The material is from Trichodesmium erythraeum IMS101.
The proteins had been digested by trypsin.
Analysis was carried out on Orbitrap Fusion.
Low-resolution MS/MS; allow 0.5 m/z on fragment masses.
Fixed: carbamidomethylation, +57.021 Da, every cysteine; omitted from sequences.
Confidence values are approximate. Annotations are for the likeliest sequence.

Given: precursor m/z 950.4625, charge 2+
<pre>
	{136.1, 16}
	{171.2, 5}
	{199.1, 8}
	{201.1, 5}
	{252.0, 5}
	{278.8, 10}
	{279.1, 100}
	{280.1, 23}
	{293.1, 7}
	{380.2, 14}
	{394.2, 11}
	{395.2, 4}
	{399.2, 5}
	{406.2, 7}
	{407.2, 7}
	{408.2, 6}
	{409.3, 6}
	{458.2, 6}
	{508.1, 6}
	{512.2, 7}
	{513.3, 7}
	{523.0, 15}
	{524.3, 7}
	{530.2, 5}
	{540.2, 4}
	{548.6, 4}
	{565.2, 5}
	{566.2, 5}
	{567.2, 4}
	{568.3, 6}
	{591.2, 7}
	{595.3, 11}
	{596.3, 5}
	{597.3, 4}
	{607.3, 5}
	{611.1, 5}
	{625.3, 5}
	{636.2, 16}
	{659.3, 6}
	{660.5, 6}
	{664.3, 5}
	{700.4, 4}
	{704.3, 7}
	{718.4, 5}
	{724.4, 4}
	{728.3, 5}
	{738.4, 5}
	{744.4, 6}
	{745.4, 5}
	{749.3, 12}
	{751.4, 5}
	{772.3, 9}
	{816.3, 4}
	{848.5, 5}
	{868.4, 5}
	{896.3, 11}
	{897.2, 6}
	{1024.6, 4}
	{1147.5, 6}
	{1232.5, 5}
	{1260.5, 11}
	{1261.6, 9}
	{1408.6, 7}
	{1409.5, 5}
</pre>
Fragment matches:
y(2) +PY	279.1
y(3) +T	380.2
b(3) +DDY	394.2
b(4) +E	523.0
b(5) +L	636.2
b(6) +L	749.3
b(7) +F	896.3
b(10) +LHN	1260.5
a(7)	868.4
immonium Y	136.1
b(7) isotope	897.2
b(10) isotope	1261.6
Peptide call: DDYELLFLHNFITPY
Certainty: 0.99
Mods: none | Formula: C92H126N18O26 | Theoretical neutral mass: 1898.9091 Da | Intensity explained: 42% | Cleavages seen: 8 of 14 | Species: Trichodesmium erythraeum